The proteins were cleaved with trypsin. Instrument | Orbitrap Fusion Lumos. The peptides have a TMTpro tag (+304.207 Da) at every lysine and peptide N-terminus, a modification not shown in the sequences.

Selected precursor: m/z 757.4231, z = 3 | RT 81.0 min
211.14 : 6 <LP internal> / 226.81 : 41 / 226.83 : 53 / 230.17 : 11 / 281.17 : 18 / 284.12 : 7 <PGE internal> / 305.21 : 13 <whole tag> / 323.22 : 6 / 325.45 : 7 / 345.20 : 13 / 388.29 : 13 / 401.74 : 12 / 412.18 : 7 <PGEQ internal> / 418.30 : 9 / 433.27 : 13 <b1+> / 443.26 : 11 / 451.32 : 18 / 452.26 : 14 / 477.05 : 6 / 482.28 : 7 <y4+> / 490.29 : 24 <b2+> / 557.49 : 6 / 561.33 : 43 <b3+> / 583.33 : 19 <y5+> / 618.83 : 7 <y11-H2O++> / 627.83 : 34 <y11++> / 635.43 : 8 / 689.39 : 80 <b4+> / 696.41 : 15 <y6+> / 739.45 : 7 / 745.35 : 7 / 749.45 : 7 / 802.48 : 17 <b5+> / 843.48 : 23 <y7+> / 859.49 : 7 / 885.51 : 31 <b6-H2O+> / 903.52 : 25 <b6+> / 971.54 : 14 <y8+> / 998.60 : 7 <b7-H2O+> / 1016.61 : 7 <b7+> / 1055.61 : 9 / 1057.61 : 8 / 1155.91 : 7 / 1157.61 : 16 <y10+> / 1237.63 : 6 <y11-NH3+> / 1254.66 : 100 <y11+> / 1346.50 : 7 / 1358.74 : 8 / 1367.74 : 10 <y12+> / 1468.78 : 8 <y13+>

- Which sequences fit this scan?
  QGAQLTLPGEQFLTHAVR
P(correct): 0.99

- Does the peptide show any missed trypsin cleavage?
  It has none.

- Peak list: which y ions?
  y4, y5, y6, y7, y8, y10, y11, y12 and y13.